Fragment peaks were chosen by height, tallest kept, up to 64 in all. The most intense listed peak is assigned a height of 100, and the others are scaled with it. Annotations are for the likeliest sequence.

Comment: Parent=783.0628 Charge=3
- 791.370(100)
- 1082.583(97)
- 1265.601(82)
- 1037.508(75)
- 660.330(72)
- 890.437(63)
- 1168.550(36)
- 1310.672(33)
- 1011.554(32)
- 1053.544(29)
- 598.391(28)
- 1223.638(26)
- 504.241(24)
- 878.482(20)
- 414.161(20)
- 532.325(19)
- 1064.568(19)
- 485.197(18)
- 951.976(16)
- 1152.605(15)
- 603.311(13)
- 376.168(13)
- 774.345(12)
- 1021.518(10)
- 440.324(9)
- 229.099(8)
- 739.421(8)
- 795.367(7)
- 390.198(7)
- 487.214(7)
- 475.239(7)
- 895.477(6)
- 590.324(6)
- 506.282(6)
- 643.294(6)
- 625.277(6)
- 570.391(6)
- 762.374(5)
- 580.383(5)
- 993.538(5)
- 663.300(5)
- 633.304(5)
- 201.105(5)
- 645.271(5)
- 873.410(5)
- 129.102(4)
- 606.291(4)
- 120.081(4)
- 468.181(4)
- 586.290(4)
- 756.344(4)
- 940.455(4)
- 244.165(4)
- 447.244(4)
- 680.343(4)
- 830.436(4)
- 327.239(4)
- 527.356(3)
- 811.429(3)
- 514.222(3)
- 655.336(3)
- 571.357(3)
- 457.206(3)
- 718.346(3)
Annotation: 390.198 -> y3 +NEK | 504.241 -> y4 +N | 603.311 -> y5 +V | 660.330 -> y6 +G | 791.370 -> y7 +M | 890.437 -> y8 +V | 1037.508 -> y9 +F | 1168.550 -> y10 +M | 1265.601 -> y11 +P | 633.304 -> y11(2+) | 327.239 -> b3 +KVV | 440.324 -> b4 +I | 527.356 -> b5 +S | 598.391 -> b6 +A | 1011.554 -> b10 | 506.282 -> b10(2+) | 1082.583 -> b11 +A | 590.324 -> b12(2+) +P | 1310.672 -> b13 +M | 129.102 -> y1-H2O | 487.214 -> y4-NH3 | 774.345 -> y7-NH3 | 873.410 -> y8-NH3 | 580.383 -> b6-H2O | 993.538 -> b10-H2O | 1064.568 -> b11-H2O | 201.105 -> int(PM-CO) | 229.099 -> int(PM) | 376.168 -> int(PMF) | 414.161 -> int(PSND) | 457.206 -> int(VNNE) | 475.239 -> int(PMFV) | 485.197 -> int(PSNDA) | 663.300 -> int(PMFVMG) | 120.081 -> imm F
Best match: KVVISAPSNDAPMFVMGVNNEK
Chance of being right: 99%
Modified residues: none
Formula: C102H167N27O32S2
Mass error: -2.0 ppm
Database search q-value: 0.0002
Order taken from the database: K1-V3, P7-D10, N20-K22

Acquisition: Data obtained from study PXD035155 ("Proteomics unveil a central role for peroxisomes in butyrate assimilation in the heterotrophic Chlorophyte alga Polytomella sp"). Organism: Polytomella sp. SAG 198.80. Sample details: strain: SAG 198.80; material: cells; medium: HBP medium with butyrate (1 gC/L); time: exponential growth phase. Cleaved with trypsin. Data were collected on Q Exactive HF.